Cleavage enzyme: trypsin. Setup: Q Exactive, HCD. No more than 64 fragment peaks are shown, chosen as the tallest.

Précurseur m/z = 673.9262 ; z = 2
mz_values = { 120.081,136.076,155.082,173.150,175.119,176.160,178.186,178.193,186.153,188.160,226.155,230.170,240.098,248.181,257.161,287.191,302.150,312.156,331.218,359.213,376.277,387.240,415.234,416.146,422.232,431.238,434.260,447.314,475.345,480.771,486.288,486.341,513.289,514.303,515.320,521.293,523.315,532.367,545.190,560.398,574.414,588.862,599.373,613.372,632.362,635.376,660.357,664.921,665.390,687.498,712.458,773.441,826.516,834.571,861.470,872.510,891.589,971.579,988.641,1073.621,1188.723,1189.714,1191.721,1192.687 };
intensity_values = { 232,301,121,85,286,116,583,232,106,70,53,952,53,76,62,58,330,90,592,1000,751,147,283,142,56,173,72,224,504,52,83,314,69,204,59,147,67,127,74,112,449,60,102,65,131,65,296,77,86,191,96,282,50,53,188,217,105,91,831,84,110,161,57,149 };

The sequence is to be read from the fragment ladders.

Precursor (2+) at m/z 673.9262: neutral mass 1345.838 Da.

y ladder, starting at 19.018 for water plus a proton, read from the C-terminus:
y1 376.277: +357.259 = K(+229.16)
y2 475.345: +99.068 = V
y3 574.414: +99.069 = V
y4 687.498: +113.084 = L/I
y5 834.571: +147.073 = F
y6 891.589: +57.018 = G
y7 988.641: +97.052 = P
From the end of the y ladder to the whole peptide (MH+): 358.20 = E with the terminal +229.16

For the b series, read from the N-terminus and start from a proton (1.007):
b1 359.213: +358.206 = E with the terminal +229.16
b3 513.289: +154.076 = a gap that could be G + P
b4 660.357: +147.068 = F
b5 773.441: +113.084 = L/I
b6 872.510: +99.069 = V
b7 971.579: +99.069 = V
Subtracting water and the last b ion from MH+: 357.26 = K(+229.16)

Answer: the peptide is [+229.1629]-EPGFIVVK[+229.1629], with calculated mass 1345.838 Da. The steps do not tell L from I, so the letters chosen there are not shown by the ladders.

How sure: confident, 99%
Annotated peaks: 120.08 F immonium | 155.08 internal PG | 230.17 tag ion | 302.15 internal PGF | 331.22 a1+ | 359.21 b1+ | 376.28 y1+ | 415.23 internal PGFI | 475.35 y2+ | 513.29 b3+ | 514.30 internal PGFIV | 574.41 y3+ | 613.37 internal PGFIVV | 632.36 a4+ | 660.36 b4+ | 664.92 parent-H2O++ | 687.50 y4+ | 773.44 b5+ | 834.57 y5+ | 872.51 b6+ | 891.59 y6+ | 971.58 b7+ | 988.64 y7+